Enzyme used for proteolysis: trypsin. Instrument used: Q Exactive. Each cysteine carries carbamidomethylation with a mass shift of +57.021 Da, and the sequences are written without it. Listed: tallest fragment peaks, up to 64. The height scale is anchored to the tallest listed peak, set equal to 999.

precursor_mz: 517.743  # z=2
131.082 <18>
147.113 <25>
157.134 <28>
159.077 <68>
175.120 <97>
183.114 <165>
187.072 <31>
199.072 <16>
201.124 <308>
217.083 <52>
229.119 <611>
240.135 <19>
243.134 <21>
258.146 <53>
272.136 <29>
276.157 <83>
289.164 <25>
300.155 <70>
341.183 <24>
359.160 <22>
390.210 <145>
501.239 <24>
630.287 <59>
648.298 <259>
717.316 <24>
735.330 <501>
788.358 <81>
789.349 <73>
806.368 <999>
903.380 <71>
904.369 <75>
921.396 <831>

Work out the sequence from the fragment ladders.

Taking the precursor at m/z 517.743 with its charge of 2+, we get a neutral mass of 1033.471 Da.

Beginning at water plus a proton (19.018), read the y ions from the C-terminus:
y1 175.120: +156.102 = R
y2 289.164: +114.044 = N
y3 390.210: +101.046 = T
y5 648.298: +258.088 = perhaps E + E
y6 735.330: +87.032 = S
y7 806.368: +71.038 = A
y8 921.396: +115.028 = D
From the last y ion to the whole peptide (MH+): 113.08 = L/I

With a proton (1.007) as the starting point, the b ladder from the N-terminus reads:
b2 229.119: +228.112 = a gap (could be D + L/I, or E + V, or M + P, in either order)
b3 300.155: +71.036 = A

So far the sequence reads LDAS(258.088 Da)TNR, with masses in place of the unread parts. I and L are not distinguished.

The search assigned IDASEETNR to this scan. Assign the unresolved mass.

Gap 258.088 -> EE (258.085)
Total: 1033.468 Da calculated, 1033.471 Da from the precursor.

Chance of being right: 0.99
Annotated peaks: 131.082 = int(AS-CO) | 159.077 = int(AS) | 175.120 = y1 | 187.072 = int(DA) | 199.072 = int(SE-H2O) | 201.124 = a2 | 217.083 = int(SE) | 229.119 = b2 | 272.136 = y2-NH3 | 289.164 = y2 | 300.155 = b3 | 359.160 = y6-H2O 2+ | 390.210 = y3 | 501.239 = y4-H2O | 630.287 = y5-H2O | 648.298 = y5 | 717.316 = y6-H2O | 735.330 = y6 | 788.358 = y7-H2O | 789.349 = y7-NH3 | 806.368 = y7 | 903.380 = y8-H2O | 904.369 = y8-NH3 | 921.396 = y8